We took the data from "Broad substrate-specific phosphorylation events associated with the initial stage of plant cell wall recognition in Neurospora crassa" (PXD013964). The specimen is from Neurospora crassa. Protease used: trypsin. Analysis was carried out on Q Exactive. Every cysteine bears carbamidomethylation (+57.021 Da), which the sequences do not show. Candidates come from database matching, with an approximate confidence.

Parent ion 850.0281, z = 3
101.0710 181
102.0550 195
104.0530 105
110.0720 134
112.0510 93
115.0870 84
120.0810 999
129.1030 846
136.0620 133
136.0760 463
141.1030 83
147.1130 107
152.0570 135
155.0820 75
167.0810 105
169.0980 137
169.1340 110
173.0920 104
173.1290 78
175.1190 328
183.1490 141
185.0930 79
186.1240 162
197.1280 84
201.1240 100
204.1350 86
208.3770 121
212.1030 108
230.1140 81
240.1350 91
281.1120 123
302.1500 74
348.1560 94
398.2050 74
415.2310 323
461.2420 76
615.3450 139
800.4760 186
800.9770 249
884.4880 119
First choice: none found
Observed mass: 2547.062 Da